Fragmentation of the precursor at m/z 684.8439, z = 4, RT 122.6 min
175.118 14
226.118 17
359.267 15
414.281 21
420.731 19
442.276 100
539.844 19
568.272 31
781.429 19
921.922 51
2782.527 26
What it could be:
1) RATLPQNLTQAQRDYFGAHTYER (60%)
Precursor neutral mass: 2735.346 Da
Marked peaks: y1 175.12, int PQ 226.12, a4 414.28, b4 442.28, y4 568.27, b7 781.43, y15²⁺ 921.92

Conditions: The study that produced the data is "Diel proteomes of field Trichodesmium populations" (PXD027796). Recorded for this sample: organism: Trichodesmium; material: colonies of mixed morphology; setting: open ocean surface, subtropical Atlantic; extract: SDS protein extract, tryptic digest. The digest was prepared with trypsin. MS instrument: Q Exactive HF.